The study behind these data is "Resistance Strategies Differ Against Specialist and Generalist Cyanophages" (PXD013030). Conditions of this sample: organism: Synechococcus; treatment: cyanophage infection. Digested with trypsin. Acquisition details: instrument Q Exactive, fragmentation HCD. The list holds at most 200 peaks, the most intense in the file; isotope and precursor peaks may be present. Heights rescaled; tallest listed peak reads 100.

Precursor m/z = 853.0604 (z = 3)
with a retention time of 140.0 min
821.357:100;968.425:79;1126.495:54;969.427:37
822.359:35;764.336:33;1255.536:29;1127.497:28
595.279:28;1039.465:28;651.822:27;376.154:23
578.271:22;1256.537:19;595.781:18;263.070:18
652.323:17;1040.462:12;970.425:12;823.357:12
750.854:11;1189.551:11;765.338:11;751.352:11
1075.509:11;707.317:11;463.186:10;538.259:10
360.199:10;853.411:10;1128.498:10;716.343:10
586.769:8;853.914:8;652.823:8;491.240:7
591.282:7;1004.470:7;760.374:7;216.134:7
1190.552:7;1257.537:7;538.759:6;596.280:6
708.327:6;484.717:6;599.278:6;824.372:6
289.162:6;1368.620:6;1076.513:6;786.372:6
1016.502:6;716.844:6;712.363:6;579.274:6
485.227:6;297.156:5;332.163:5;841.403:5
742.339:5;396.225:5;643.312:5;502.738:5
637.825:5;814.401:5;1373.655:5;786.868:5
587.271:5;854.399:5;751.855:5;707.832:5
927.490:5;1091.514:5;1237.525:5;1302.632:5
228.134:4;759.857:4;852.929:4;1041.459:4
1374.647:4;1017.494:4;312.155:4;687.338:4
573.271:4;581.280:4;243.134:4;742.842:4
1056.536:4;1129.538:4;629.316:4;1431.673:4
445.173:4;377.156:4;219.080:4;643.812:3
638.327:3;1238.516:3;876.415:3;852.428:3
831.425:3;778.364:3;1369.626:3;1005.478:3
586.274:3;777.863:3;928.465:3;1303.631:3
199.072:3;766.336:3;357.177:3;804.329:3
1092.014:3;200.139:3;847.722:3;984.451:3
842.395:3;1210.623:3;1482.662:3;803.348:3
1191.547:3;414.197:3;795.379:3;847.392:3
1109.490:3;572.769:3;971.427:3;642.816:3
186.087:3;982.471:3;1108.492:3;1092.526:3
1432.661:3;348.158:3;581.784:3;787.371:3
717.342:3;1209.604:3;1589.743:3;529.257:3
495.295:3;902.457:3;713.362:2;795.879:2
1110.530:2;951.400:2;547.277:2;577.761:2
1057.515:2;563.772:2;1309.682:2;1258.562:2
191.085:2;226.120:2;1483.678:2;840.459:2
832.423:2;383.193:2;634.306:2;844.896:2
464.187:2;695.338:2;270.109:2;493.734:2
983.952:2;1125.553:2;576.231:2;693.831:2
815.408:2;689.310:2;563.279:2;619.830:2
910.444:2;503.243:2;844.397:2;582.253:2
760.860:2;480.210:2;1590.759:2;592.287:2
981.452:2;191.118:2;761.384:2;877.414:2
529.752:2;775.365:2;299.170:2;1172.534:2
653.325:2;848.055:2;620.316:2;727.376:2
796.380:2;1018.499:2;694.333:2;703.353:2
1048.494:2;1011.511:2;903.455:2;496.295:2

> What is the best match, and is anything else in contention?
M(ox)DLSKPSTQANLESAFGGESMANR - secure, 99%

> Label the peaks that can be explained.
int. AN (186.087) | int. SM-CO (191.085) | b2-CH4SO (199.072) | int. NL-CO (200.139) | int. SK (216.134) | int. SM (219.080) | int. NL (228.134) | int. LE (243.134) | b2 (263.070) | y2 (289.162) | int. ANL (299.170) | b3-CH4SO (312.155) | a3 (348.158) | int. NLE (357.177) | y3 (360.199) | b3 (376.154) | b3 13C (377.156) | int. PSTQ (414.197) | b4-H2O (445.173) | b4 (463.186) | b4 13C (464.187) | y9++ (484.717) | y4 (491.240) | b9-H2O++ (493.734) | b9++ (502.738) | b9++ 13C (503.243) | b10-H2O++ (529.257) | b10++ (538.259) | b10++ 13C (538.759) | b5-H2O (573.271) | y5 (578.271) | y5 13C (579.274) | b11-H2O++ (586.274) | b11-NH3++ (586.769) | b11-NH3++ 13C (587.271) | b5 (591.282) | b5 13C (592.287) | b11++ (595.279) | b11++ 13C (595.781) | b11++ 13C2 (596.280) | int. PSTQAN (599.278) | b12-H2O++ (642.816) | b12-NH3++ (643.312) | b12-NH3++ 13C (643.812) | b12++ (651.822) | b12++ 13C (652.323) | b12++ 13C2 (652.823) | b12++ 13C3 (653.325) | y6-H2O (689.310) | y6 (707.317) | b13-NH3++ (707.832) | b13++ (716.343) | b13++ 13C (716.844) | b13++ 13C2 (717.342) | b14-H2O++ (750.854) | b14-H2O++ 13C (751.352) | b14-H2O++ 13C2 (751.855) | b14++ (759.857) | y7 (764.336) | y7 13C (765.338) | y7 13C2 (766.336) | b7 (775.365) | b15-H2O++ (786.372) | b15-H2O++ 13C (786.868) | b15-H2O++ 13C2 (787.371) | b15++ (795.379) | b15++ 13C (795.879) | b15++ 13C2 (796.380) | y8-H2O (803.348) | y8-NH3 (804.329) | y8 (821.357) | y8 13C (822.359) | y8 13C2 (823.357) | prec-NH3+++ (847.392) | prec-NH3+++ 13C (847.722) | prec-NH3+++ 13C2 (848.055) | b8 (876.415) | b8 13C (877.414) | y9-NH3 (951.400) | y9 (968.425) | y9 13C (969.427) | y9 13C2 (970.425) | y9 13C3 (971.427) | b19-H2O++ (981.452) | y19++ (983.952) | y19++ 13C (984.451) | b9 (1004.470) | b9 13C (1005.478) | b10-CH4SO (1011.511) | y10 (1039.465) | y10 13C (1040.462) | y10 13C2 (1041.459) | b10 (1075.509) | b10 13C (1076.513) | y21++ (1091.514) | y21++ 13C (1092.014) | y11-H2O (1108.492) | y11-H2O 13C (1109.490) | b11-CH4SO (1125.553) | y11 (1126.495) | y11 13C (1127.497) | y11 13C2 (1128.498) | b11-NH3 (1172.534) | b11 (1189.551) | b11 13C (1190.552) | b11 13C2 (1191.547) | y12-H2O (1237.525) | y12 (1255.536) | y12 13C (1256.537) | y12 13C2 (1257.537) | b12 (1302.632) | b12 13C (1303.631) | y13 (1368.620) | y13 13C (1369.626) | b13 (1431.673) | y14 (1482.662) | b15 (1589.743) | b15 13C (1590.759)

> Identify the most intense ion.
Assignment for m/z 821.357: y8, i.e. the last 8 residues (GGESMANR), charge 1+.

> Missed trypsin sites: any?
None were missed.

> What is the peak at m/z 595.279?
The peak at m/z 595.279 is the ion b11++, which here means the first 11 residues (MDLSKPSTQAN), charge 2+.